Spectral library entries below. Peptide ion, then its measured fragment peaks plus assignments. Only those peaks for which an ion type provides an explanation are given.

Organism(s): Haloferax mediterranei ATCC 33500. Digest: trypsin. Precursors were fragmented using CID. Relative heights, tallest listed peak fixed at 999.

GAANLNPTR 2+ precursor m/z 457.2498
70.065|224 (imm P)
101.069|216 (a2)
129.065|681 (b2)
143.082|158 (int AA)
175.116|138 (y1)
182.092|194 (b3-H2O)
200.104|580 (b3)
276.167|141 (y2)
300.680|148 (y5^2)
314.144|484 (b4)
355.204|101 (y3-H2O)
356.186|110 (y3-NH3)
357.695|74 (y6^2)
373.217|999 (y3)
384.702|252 (y7-NH3^2)
393.224|77 (y7^2)
410.200|133 (b5-NH3)
427.232|139 (b5)
448.737|210 (prec-NH3^2)
487.262|742 (y4)
524.243|164 (b6-NH3)
541.273|76 (b6)
600.340|272 (y5)
697.364|70 (y6-NH3)
714.390|98 (y6)
785.429|111 (y7)
Certainty: strong, 90%

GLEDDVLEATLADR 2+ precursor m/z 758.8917
72.081|758 (imm V)
86.096|999 (imm L/I)
102.055|299 (imm E)
143.117|765 (a2)
171.113|270 (b2)
175.119|499 (y1)
290.142|302 (y2)
474.272|195 (y4)
575.317|373 (y5)
629.274|230 (b6)
646.349|885 (y6)
750.379|205 (prec-NH3^2)
775.402|338 (y7)
888.480|520 (y8)
987.552|281 (y9)
Certainty: strong, 90%

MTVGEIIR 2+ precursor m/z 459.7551
175.121|306 (y1)
205.103|845 (a2)
215.084|299 (b2-H2O)
233.098|980 (b2)
314.154|237 (b3-H2O)
332.157|136 (b3)
343.720|284 (y6^2)
530.324|96 (y4)
686.410|999 (y6)
Certainty: strong, 90%

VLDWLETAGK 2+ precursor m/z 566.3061
72.080|658 (imm V)
86.096|956 (imm L/I)
147.113|118 (y1)
159.090|92 (imm W)
185.165|999 (a2)
213.159|752 (b2)
302.113|138 (int DW)
328.184|243 (b3)
376.221|54 (y4)
460.235|63 (y8^2)
505.257|318 (y5)
557.296|61 (prec-H2O^2)
618.339|288 (y6)
804.420|113 (y7)
901.436|107 (y8-H2O)
919.452|510 (y8)
1032.537|143 (y9)
Certainty: very strong, 99%

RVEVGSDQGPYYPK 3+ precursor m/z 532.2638
70.066|999 (imm P)
72.079|407 (imm V)
88.038|245 (imm D)
244.162|449 (y2)
256.175|236 (b2)
334.175|910 (y5^2)
385.222|395 (b3)
407.226|359 (y3)
427.217|374 (b8-H2O^2)
464.726|527 (b9^2)
475.722|253 (y8-NH3^2)
667.352|366 (y5)
724.364|488 (y6)
835.400|271 (y7-NH3)
852.421|268 (y7)
871.431|250 (b8)
Certainty: strong, 90%

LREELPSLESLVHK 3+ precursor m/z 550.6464
70.064|633 (imm P)
72.080|245 (imm V)
84.081|127 (imm K-NH3)
86.095|999 (imm L/I)
87.098|68 (imm L/I 13C)
147.110|75 (y1)
284.171|167 (y2)
347.696|131 (y6-H2O^2)
413.226|132 (b7^2)
469.763|87 (b8^2)
505.288|180 (y9^2)
528.274|171 (b4)
544.647|59 (prec-H2O^3)
641.358|273 (b5)
694.387|103 (y6-H2O)
712.400|183 (y6)
752.416|74 (b13^2)
752.912|86 (b13^2 13C)
807.428|82 (b7-H2O)
825.453|183 (b7)
912.511|89 (y8)
Certainty: very strong, 99%